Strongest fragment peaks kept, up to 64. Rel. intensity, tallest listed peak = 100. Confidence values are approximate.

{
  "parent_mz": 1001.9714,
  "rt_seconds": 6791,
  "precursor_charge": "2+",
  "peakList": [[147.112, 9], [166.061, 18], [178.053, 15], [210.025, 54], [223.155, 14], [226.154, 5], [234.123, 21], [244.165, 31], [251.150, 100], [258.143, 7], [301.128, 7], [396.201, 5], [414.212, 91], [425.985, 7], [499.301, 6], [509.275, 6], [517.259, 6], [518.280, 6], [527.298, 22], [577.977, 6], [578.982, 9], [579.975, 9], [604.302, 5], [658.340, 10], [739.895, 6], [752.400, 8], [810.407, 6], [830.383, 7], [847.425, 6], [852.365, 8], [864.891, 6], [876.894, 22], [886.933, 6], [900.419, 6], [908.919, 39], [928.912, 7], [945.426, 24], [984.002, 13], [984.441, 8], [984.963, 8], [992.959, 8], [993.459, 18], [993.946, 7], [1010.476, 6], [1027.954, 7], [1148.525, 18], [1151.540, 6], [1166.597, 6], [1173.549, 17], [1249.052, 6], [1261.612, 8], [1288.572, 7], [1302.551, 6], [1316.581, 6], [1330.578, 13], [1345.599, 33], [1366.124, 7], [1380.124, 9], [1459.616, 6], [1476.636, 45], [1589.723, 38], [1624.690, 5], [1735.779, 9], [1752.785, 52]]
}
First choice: LHYIMGDYAEALSNQQK with a sodium ion in place of a proton (+21.982 Da) (unlocalised)
Conf.: probable, 90%
Observed mass: 2001.928 Da
Peak assignments: {"147.112": "y1", "223.155": "a2", "251.150": "b2", "258.143": "y2-17", "301.128": "internal-HY", "396.201": "b3-18", "414.212": "b3", "499.301": "a4", "527.298": "b4", "604.302": "y5", "658.340": "b5", "830.383": "b7", "864.891": "b15^2", "876.894": "y15^2", "928.912": "b16^2", "945.426": "y16^2", "992.959": "precursor-18^2", "993.459": "b8", "1010.476": "y9", "1173.549": "y10", "1288.572": "y11", "1345.599": "y12", "1459.616": "y13-17", "1476.636": "y13", "1589.723": "y14", "1752.785": "y15"}

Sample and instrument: Species listed for the study: Homo sapiens and Mus musculus. The enzyme used for digestion was trypsin. The data come from Q Exactive.